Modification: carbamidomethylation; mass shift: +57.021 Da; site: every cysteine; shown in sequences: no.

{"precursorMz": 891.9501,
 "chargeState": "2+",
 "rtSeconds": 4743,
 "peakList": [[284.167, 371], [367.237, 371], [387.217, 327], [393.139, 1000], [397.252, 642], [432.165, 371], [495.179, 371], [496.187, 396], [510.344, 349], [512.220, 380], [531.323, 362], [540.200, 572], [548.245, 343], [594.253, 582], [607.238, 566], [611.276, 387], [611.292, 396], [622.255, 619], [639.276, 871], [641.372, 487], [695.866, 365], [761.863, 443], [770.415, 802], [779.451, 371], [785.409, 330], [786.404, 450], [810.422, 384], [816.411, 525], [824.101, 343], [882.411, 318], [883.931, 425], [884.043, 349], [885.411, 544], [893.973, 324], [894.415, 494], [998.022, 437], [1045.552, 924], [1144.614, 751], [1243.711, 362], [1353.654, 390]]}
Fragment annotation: 284.167 y2, 393.139 b3, 397.252 y3, 510.344 y4, 540.200 b4, 611.276 a5, 622.255 b5-NH3, 639.276 b5, 641.372 y5, 770.415 y6, 810.422 y13^2, 885.411 b7, 1045.552 y8, 1144.614 y9, 1243.711 y10
Best candidate: YNDFVVFQEMLLHK - confident
Modified residues: none | Elemental formula: C84H123N19O22S | Calculated monoisotopic mass: 1781.8811 Da | Intensity explained: 47% | Bonds covered: 11 of 13 | Source protein: Sorting nexin-8 (SNX8, Q9Y5X2) | Protein positions: 110-123 | Order not fixed by the main ion series: N2-D3, H13-K14

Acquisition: Origin (species): Homo sapiens. Recorded for this sample: material: esophagogastric junction tissue. Proteins were cut into peptides with trypsin. Data acquired on autoflex.